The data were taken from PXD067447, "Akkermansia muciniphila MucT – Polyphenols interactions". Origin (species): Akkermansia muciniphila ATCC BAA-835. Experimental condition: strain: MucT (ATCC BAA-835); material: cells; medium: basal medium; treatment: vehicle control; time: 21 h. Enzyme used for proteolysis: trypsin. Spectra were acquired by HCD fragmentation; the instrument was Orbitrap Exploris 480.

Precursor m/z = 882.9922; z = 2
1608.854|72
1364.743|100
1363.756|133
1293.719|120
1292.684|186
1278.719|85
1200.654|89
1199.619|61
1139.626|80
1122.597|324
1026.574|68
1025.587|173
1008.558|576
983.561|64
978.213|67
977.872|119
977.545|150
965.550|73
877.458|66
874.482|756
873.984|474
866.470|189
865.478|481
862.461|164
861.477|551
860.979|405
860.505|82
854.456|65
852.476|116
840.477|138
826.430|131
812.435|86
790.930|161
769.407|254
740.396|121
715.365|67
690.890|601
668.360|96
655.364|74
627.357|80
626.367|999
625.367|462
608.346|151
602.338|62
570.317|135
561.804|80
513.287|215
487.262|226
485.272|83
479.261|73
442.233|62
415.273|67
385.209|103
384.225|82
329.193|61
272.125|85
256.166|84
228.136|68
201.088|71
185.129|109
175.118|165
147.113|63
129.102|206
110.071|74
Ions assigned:
874.482	p-NH3++
690.890	y14++
1008.558	y10-NH3
873.984	p-H2O++
1122.597	b12
487.262	y5
513.287	y10++
1025.587	y10
175.118	y1
790.930	y16++
608.346	b7-H2O
840.477	y8-NH3
570.317	y11++
1363.756	y14-NH3
740.396	b8
185.129	b2
385.209	b4
272.125	int(AAE)
1278.719	b13
256.166	b3
1139.626	y11
561.804	y11-NH3++
655.364	y13++
201.088	int(AE)
228.136	int(LN)
329.193	y3
Hits:
#1 LAAEAGLNPATLRGTGPR - 99%
Chemical formula: C75H129N25O24
Monoisotopic mass: 1763.9642 Da
Precursor mass error: +3.2 ppm
Intensity explained: 46%
Cleavages seen: 10 of 17
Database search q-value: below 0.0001
Protein: Biotin/lipoyl attachment domain-containing protein (Amuc_0947, B2UQP4)
Neutral mass: 1763.970 Da